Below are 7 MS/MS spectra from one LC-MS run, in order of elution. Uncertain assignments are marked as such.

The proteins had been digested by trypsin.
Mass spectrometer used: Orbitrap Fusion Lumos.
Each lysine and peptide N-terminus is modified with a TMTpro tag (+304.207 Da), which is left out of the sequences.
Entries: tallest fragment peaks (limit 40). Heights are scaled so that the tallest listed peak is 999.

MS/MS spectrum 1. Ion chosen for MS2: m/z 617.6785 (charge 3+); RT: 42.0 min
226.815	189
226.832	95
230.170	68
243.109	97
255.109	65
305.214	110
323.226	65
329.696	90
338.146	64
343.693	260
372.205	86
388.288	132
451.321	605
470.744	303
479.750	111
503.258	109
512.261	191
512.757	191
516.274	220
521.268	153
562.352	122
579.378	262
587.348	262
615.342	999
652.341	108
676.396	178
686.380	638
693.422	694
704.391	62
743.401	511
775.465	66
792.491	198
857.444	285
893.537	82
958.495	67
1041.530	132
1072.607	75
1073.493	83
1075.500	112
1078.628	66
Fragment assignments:
451.321: y1
579.378: y2
693.422: y3
792.491: y4
893.537: y5
516.274: b3
615.342: b4
686.380: b5
743.401: b6
857.444: b7
958.495: b8
562.352: y2-NH3
676.396: y3-NH3
775.465: y4-NH3
1041.530: b9-H2O
587.348: a4
243.109: internal NQ
305.214: intact tag
Peptide call: N(-nh3)GGVAGNTTVNQK 0.70

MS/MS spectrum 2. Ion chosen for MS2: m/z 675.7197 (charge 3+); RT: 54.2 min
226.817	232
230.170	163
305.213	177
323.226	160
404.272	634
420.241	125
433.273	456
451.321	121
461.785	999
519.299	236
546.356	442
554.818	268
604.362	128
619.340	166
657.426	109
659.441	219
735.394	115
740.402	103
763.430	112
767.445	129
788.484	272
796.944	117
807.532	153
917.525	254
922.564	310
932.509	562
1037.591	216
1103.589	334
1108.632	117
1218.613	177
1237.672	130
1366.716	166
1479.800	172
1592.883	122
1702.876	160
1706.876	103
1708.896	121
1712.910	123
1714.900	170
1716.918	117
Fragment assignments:
807.532: y4
404.272: y4++
922.564: y5
461.785: y5++
1037.591: y6
519.299: y6++
1108.632: y7
554.818: y7++
1237.672: y8
619.340: y8++
1366.716: y9
1479.800: y10
740.402: y10++
1592.883: y11
796.944: y11++
433.273: b1
546.356: b2
659.441: b3
788.484: b4
917.525: b5
1103.589: b7
1218.613: b8
305.213: intact tag
Peptide call: QILEEAN(deam)DVTKR 0.99
Species: Bdellovibrio bacteriovorus

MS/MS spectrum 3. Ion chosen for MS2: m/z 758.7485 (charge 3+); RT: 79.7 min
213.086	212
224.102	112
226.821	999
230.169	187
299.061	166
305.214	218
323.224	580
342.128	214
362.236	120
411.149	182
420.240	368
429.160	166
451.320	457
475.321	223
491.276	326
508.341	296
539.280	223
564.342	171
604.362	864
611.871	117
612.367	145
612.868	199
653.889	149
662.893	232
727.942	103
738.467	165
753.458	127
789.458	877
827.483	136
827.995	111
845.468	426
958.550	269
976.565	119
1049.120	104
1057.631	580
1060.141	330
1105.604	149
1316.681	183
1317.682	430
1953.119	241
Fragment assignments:
789.458: y6
1316.681: y11
420.240: b1
491.276: b2
604.362: b3
845.468: b6
958.550: b7
342.128: internal PDE
429.160: internal PDES
305.214: intact tag
Peptide call: N(deam)AIPSGIPDESVPLYLQR 0.90

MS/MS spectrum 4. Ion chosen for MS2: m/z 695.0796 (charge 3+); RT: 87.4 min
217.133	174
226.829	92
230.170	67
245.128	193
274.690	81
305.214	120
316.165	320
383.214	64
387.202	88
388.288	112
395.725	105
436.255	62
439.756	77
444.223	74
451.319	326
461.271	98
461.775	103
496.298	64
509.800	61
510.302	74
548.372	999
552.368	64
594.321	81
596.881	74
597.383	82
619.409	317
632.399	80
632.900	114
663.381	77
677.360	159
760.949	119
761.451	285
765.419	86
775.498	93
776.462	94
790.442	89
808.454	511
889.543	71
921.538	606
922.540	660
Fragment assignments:
451.319: y1
548.372: y2
274.690: y2++
619.409: y3
775.498: y5
436.255: b1
594.321: b3
808.454: b5
921.538: b6
677.360: b4-H2O
790.442: b5-H2O
217.133: internal PF-CO
245.128: internal PF
316.165: internal PFA
387.202: internal PFAA
444.223: internal PFAAG
305.214: intact tag
922.540: b6 M+1
Peptide call: MSATLLPFAAGVAPK with an M+1 precursor 0.99
Species: Bdellovibrio bacteriovorus

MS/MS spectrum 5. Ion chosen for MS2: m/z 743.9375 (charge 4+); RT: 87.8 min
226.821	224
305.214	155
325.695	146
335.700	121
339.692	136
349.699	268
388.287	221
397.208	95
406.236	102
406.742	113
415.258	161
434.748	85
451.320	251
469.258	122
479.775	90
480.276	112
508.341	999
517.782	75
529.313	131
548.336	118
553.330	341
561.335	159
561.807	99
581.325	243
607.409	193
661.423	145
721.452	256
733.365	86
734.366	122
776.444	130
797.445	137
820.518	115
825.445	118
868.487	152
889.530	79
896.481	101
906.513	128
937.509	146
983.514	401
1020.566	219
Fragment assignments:
451.320: y1
508.341: y2
607.409: y3
721.452: y4
820.518: y5
553.330: b2
797.445: b4
868.487: b5
983.514: b6
906.513: b11++
1020.566: b13++
397.208: internal S(fo)PAL
548.336: internal DK
661.423: internal LDK
776.444: internal DKVE
305.214: intact tag
Peptide call: TFPFAS(fo)PALDKVEIVNVGK 0.65; T(fo)FPFASPALDKVEIVNVGK 0.10; TFPFAS(fo)PALDKVELVNVGK 0.10

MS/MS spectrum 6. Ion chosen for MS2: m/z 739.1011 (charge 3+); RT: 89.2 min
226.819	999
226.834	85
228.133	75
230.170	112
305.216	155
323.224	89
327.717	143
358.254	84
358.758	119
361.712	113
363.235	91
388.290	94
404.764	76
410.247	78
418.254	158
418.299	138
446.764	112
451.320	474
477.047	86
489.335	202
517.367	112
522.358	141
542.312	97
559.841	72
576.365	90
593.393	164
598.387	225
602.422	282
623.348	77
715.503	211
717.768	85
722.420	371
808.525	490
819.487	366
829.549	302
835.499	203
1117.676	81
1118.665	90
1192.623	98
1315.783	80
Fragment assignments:
451.320: y1
522.358: y2
593.393: y3
819.487: y5
410.247: y5++
418.299: b1
489.335: b2
602.422: b3
715.503: b4
829.549: b5
576.365: y3-NH3
305.216: intact tag
Peptide call: LAILNFGTLM(ox)PEAAK with an M+2 precursor 0.99

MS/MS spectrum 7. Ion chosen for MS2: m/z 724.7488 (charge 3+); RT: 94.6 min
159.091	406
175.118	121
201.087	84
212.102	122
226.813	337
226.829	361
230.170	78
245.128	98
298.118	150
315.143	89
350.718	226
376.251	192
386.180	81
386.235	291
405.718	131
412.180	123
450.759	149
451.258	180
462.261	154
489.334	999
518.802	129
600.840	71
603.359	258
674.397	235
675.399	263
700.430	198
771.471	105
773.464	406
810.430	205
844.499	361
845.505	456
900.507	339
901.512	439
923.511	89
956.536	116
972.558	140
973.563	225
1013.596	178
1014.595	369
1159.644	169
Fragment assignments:
175.118: y1
603.359: y5
674.397: y6
773.464: y7
844.499: y8
972.558: y9
376.251: b1
489.334: b2
700.430: b4
771.471: b5
900.507: b6
1013.596: b7
201.087: internal AE
212.102: internal PN
245.128: internal PF
315.143: internal WQ
386.180: internal WQA
412.180: internal PNAE
159.091: Imm-W
675.399: y6 M+1
845.505: y8 M+1
901.512: b6 M+1
973.563: y9 M+1
1014.595: b7 M+1
Peptide call: ALPNAELWQAVAPFLAR with an M+1 precursor 0.99
Species: Bdellovibrio bacteriovorus